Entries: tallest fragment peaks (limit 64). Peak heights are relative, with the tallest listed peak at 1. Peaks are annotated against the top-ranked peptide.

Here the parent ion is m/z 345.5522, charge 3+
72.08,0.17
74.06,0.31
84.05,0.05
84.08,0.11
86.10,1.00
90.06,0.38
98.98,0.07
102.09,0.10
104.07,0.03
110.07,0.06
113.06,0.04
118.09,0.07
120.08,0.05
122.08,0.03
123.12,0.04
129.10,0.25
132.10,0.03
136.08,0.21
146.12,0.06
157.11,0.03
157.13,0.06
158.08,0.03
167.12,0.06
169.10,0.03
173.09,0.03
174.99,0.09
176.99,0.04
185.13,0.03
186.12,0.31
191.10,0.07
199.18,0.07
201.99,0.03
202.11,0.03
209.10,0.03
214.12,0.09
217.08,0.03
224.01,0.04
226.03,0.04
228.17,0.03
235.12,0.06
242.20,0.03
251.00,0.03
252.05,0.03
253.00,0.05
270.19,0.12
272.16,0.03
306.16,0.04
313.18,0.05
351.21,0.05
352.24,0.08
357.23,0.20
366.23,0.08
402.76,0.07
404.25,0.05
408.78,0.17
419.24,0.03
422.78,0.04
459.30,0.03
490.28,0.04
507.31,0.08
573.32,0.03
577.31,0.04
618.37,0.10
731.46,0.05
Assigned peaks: 90.06 is y1+ | 191.10 is y2+ | 270.19 is b2+ | 490.28 is b4+ | 618.37 is b5+ | 731.46 is b6+ | 366.23 is b6++ | 422.78 is b7++ | 173.09 is y2-H2O+ | 357.23 is b6-H2O++ | 242.20 is a2+ | 186.12 is int GK | 74.06 is imm(T) | 84.08 is imm(K-NH3) | 86.10 is imm(L/I) | 136.08 is imm(Y)
Proposed peptide: RLYGKIITA
Reliability: firm
PTMs: none | Monoisotopic mass: 1033.6284 Da | Intensity explained: 53% | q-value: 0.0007 | Species: Homo sapiens | Precursor neutral mass: 1033.635 Da | Order not shown by the fragments: R1-L2, Y3-G4

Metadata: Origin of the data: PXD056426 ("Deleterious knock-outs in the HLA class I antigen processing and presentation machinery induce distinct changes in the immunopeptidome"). organism=Homo sapiens. Experimental condition: strain: HAP1; material: cultured cells; extract: HLA class I immunopeptides (W6/32 immunoprecipitation). The peptides went into the measurement without being digested by a protease. The peptide ions were fragmented by HCD; the mass spectrometer was Q Exactive HF.